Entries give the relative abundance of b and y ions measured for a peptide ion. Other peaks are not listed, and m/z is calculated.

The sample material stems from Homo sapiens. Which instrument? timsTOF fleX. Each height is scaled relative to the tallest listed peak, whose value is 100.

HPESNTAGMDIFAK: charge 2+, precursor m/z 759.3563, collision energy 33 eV
• 593.329 37 = y_5
• 737.321 38 = b_7
• 794.343 65 = b_8
• 852.428 100 = y_8
• 925.383 100 = b_9
• 953.476 47 = y_9
• 1040.410 97 = b_10
• 1283.594 62 = y_12

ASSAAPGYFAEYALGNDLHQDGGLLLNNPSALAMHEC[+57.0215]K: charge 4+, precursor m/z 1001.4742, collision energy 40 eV
• 317.146 17 = b_4
• 388.183 100 = b_5
• 572.268 88 = y_10(2+)
• 573.245 35 = y_4
• 704.285 58 = y_5
• 705.320 96 = b_8
• 852.389 30 = b_9
• 959.444 78 = y_8
• 968.447 13 = b_19(2+)
• 1052.468 58 = b_11
• 1143.529 28 = y_10
• 1302.618 41 = y_24(2+)
• 1316.638 78 = b_26(2+)
• 1371.614 36 = y_12

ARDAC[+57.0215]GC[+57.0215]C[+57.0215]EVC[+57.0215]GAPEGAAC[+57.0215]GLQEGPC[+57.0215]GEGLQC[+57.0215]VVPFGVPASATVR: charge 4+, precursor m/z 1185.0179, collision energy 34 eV
• 351.201 42 = y_7(2+)
• 446.272 8 = y_4
• 533.304 16 = y_5
• 551.306 75 = y_11(2+)
• 600.840 53 = y_12(2+)
• 604.341 56 = y_6
• 670.236 55 = b_11(2+)
• 701.394 70 = y_7
• 730.390 89 = y_14(2+)
• 734.265 100 = b_13(2+)
• 857.484 19 = y_9
• 879.472 50 = y_17(2+)
• 911.342 48 = b_17(2+)
• 1004.552 35 = y_10
• 1080.366 20 = b_9
• 1101.605 79 = y_11
• 1175.958 57 = b_22(2+)
• 1200.674 67 = y_12
• 1240.479 17 = b_23(2+)

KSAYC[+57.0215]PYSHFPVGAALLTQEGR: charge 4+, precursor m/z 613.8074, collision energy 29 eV
• 489.242 69 = y_4
• 590.289 92 = y_5
• 703.373 37 = y_6
• 719.335 78 = b_12(2+)
• 747.845 77 = b_13(2+)
• 783.364 55 = b_14(2+)
• 816.457 41 = y_7
• 818.882 84 = b_15(2+)
• 870.381 23 = b_7
• 875.424 70 = b_16(2+)
• 887.495 60 = y_8
• 982.490 100 = b_18(2+)
• 1241.541 59 = b_10

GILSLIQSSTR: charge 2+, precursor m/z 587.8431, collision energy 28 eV
• 450.231 61 = y_4
• 484.313 48 = b_5
• 578.289 88 = y_5
• 597.397 10 = b_6
• 691.373 57 = y_6
• 804.457 100 = y_7
• 891.489 74 = y_8
• 1004.573 27 = y_9

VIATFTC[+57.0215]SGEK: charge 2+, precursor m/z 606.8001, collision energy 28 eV
• 284.197 31 = b_3
• 385.245 39 = b_4
• 532.313 22 = b_5
• 681.287 25 = y_6
• 828.356 40 = y_7
• 929.403 32 = y_8
• 1000.440 100 = y_9
• 1113.525 32 = y_10

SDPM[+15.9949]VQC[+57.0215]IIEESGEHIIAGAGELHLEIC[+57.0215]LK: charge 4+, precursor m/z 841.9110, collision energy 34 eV
• 447.154 66 = b_4
• 546.223 44 = b_5
• 662.354 73 = y_5
• 674.281 13 = b_6
• 762.416 40 = y_14(2+)
• 775.438 100 = y_6
• 912.497 53 = y_7
• 947.396 52 = b_8
• 1060.480 13 = b_9
• 1077.496 44 = b_20(2+)

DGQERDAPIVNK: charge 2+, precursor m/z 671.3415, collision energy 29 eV
• 570.361 100 = y_5
• 641.398 70 = y_6
• 701.285 53 = b_6
• 772.322 49 = b_7
• 982.459 76 = b_9
• 1081.527 57 = b_10
• 1195.570 60 = b_11

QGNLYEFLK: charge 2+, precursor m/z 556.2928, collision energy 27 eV
• 407.265 50 = y_3
• 413.214 71 = b_4
• 536.308 83 = y_4
• 699.371 35 = y_5
• 705.320 17 = b_6
• 812.455 69 = y_6
• 852.389 88 = b_7
• 926.498 100 = y_7
• 965.473 54 = b_8
• 983.520 100 = y_8

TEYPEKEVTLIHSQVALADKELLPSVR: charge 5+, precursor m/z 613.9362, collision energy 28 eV
• 394.161 58 = b_3
• 458.272 88 = y_4
• 528.806 90 = y_9(2+)
• 571.356 46 = y_5
• 620.867 86 = y_11(2+)
• 684.440 82 = y_6
• 813.465 25 = y_15(2+)
• 813.483 40 = y_7
• 828.417 21 = b_14(2+)
• 877.394 15 = b_7
• 881.994 58 = y_16(2+)
• 970.012 100 = b_17(2+)
• 976.462 25 = b_8
• 1063.044 55 = b_19(2+)
• 1127.642 60 = y_10
• 1303.678 33 = b_11

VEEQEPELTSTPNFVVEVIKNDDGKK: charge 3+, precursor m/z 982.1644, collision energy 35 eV
• 486.219 37 = b_4
• 615.262 63 = b_5
• 712.315 38 = b_6
• 851.462 32 = y_15(2+)
• 945.502 57 = y_17(2+)
• 954.441 16 = b_8
• 996.026 100 = y_18(2+)
• 1052.568 61 = y_19(2+)
• 1165.616 53 = y_21(2+)
• 1230.137 32 = y_22(2+)
• 1294.166 19 = y_23(2+)
• 1340.622 38 = b_12

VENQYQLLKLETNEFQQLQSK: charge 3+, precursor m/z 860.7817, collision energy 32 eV
• 362.203 49 = y_3
• 471.220 44 = b_4
• 475.287 52 = y_4
• 504.261 88 = y_8(2+)
• 603.346 34 = y_5
• 611.807 49 = y_10(2+)
• 634.283 26 = b_5
• 679.869 100 = b_11(2+)
• 730.393 53 = b_12(2+)
• 731.405 30 = y_6
• 762.342 21 = b_6
• 787.415 55 = b_13(2+)
• 796.918 71 = y_13(2+)
• 851.936 50 = b_14(2+)
• 853.460 23 = y_14(2+)
• 878.473 40 = y_7
• 974.031 17 = y_16(2+)
• 988.510 35 = b_8
• 989.499 26 = b_16(2+)
• 1007.516 39 = y_8
• 1053.529 77 = b_17(2+)
• 1055.563 44 = y_17(2+)
• 1110.071 25 = b_18(2+)
• 1121.559 15 = y_9
• 1174.100 38 = b_19(2+)
• 1176.613 34 = y_19(2+)
• 1222.606 8 = y_10
• 1241.135 39 = y_20(2+)
• 1351.649 31 = y_11